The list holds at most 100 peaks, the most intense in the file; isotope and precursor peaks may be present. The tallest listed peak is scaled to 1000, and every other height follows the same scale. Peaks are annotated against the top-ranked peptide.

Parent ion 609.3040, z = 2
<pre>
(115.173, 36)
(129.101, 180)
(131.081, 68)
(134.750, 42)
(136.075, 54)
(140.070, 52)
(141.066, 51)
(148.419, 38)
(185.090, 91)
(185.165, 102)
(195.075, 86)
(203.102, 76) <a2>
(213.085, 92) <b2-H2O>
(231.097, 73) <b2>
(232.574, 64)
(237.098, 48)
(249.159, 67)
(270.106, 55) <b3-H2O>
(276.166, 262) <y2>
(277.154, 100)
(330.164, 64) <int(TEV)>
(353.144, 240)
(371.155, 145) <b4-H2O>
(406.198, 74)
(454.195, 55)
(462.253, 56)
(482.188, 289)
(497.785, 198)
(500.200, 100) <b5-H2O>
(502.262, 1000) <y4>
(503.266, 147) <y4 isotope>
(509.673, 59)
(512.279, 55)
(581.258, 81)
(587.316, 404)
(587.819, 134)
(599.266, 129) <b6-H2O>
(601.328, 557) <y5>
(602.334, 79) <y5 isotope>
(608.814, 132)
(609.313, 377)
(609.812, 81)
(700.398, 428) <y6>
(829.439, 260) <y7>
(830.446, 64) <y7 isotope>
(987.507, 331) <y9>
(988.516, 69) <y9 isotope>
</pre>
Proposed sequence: ETGTEVVPETR, very strong
Theoretical neutral mass: 1216.5935 Da; Error: -0.1 ppm; Bonds covered: 6 of 10; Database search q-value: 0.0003; Precursor neutral mass: 1216.593 Da; Order not shown by the fragments: E1-T2, G3-T4, P8-E9, T10-R11

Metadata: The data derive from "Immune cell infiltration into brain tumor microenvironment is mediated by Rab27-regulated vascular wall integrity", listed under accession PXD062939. Species of origin: Mus musculus. Enzyme used for proteolysis: trypsin. What were the spectra measured on? Orbitrap Fusion.